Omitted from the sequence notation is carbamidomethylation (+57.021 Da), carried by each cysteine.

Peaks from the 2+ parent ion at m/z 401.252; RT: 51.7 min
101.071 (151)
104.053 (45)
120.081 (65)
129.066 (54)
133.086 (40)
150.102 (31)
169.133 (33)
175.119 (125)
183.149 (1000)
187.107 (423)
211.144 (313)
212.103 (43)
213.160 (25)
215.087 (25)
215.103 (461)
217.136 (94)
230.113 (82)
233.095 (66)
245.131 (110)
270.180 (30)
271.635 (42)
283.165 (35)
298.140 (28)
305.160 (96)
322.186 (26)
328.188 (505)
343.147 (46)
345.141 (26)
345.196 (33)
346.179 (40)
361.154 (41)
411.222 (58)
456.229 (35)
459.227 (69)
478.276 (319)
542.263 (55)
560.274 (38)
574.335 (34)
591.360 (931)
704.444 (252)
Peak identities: 120.081 imm F | 175.119 y1 | 183.149 a2 | 211.144 b2 | 270.180 int LGV | 305.160 y2-17 | 322.186 y2 | 478.276 y4 | 574.335 y5-17 | 591.360 y5 | 704.444 y6
Best hit: PILGVFR 0.99
Monoisotopic mass: 800.4909 Da
Matched intensity: 54%
Bond coverage: 5 of 6
Neutral mass: 800.489 Da
Cleavage: one end was not made by the enzyme

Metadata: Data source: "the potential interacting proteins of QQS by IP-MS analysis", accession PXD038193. The sample was obtained from Arabidopsis thaliana. Recorded for this sample: material: anthers; time: flower stage 12-15; genotype: wild type; extract: anti-FLAG immunoprecipitation. The enzyme used for digestion was trypsin. The instrument was LTQ, and the fragmentation method was HCD.